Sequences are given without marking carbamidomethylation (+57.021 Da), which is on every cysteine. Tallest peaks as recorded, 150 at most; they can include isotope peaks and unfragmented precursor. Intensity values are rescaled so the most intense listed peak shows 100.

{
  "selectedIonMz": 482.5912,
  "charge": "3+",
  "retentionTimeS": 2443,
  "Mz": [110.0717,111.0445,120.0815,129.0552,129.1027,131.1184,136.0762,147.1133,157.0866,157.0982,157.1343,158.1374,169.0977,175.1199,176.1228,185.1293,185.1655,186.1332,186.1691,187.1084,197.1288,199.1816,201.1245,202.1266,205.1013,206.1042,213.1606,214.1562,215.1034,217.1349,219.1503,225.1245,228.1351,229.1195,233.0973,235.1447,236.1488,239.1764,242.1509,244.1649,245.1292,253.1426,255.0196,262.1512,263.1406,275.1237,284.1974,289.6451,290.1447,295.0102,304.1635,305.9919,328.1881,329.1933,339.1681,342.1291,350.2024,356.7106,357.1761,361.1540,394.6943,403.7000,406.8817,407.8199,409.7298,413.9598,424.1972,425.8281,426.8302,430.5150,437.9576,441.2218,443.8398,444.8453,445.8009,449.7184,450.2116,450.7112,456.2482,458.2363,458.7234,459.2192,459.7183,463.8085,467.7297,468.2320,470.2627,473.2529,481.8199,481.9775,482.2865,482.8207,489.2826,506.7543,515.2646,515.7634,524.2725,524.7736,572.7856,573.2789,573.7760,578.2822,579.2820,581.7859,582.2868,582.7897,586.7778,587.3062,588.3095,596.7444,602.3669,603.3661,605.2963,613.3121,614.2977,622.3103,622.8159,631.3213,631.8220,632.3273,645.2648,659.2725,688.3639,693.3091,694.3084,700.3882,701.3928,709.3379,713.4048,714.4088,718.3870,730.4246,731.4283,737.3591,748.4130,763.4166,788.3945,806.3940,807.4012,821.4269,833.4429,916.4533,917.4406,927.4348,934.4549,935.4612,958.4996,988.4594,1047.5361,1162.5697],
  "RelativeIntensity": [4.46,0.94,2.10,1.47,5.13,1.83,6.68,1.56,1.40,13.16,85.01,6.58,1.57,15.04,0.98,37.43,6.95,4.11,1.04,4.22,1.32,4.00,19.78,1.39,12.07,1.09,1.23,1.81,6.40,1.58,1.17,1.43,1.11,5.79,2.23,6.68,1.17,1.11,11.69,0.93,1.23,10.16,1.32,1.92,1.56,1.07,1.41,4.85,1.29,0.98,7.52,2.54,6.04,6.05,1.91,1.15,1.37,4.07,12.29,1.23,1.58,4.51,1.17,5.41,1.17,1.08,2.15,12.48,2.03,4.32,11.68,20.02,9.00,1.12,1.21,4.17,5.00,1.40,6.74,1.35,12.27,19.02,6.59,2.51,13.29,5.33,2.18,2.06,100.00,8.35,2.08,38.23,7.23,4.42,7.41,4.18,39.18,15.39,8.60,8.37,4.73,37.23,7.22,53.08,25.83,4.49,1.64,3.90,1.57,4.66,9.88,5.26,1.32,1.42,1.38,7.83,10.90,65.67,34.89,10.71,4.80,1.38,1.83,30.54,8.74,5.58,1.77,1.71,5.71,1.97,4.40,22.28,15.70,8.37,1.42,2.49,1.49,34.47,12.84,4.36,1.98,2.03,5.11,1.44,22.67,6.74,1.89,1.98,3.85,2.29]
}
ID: ALVDIQLDHHER (99%)
Mods: none; Chemical formula: C62H100N20O20; Calculated mass: 1444.7423 Da; Error: +6.6 ppm; Neutral mass: 1444.752 Da; Residues whose order the peaks leave open: A1-L2
Ions assigned:
mz,ion
110.0717,imm. H
157.1343,a2
158.1374,a2 isotope
175.1199,y1
176.1228,y1 isotope
185.1293,b2
185.1655,internal LV-CO
186.1332,b2 isotope
186.1691,internal LV-CO isotope
187.1084,internal VD-CO
201.1245,internal DI-CO
202.1266,internal DI-CO isotope
213.1606,internal LV
214.1562,internal IQ-CO
215.1034,internal VD
229.1195,internal DI
242.1509,internal IQ
275.1237,internal HH
284.1974,b3
289.6451,y4++
290.1447,y4++ isotope
304.1635,y2
328.1881,internal LVD
357.1761,internal DIQ
394.6943,y6-H2O++
403.7000,y6++
424.1972,y3-NH3
441.2218,y3
456.2482,internal VDIQ
458.7234,y7-H2O++
459.2192,y7-NH3++
459.7183,y7-NH3++ isotope
467.7297,y7++
468.2320,y7++ isotope
470.2627,internal DIQL
515.2646,y8-H2O++
515.7634,y8-H2O++ isotope
524.2725,y8++
524.7736,y8++ isotope
572.7856,y9-H2O++
573.2789,y9-NH3++
573.7760,y9-NH3++ isotope
578.2822,y4
579.2820,y4 isotope
581.7859,y9++
582.2868,y9++ isotope
582.7897,y9++ 2nd isotope
622.3103,y10-H2O++
622.8159,y10-H2O++ isotope
631.3213,y10++
631.8220,y10++ isotope
632.3273,y10++ 2nd isotope
693.3091,y5
694.3084,y5 isotope
806.3940,y6
807.4012,y6 isotope
934.4549,y7
935.4612,y7 isotope
1047.5361,y8
1162.5697,y9

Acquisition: Origin (species): Homo sapiens. Fragmentation = HCD.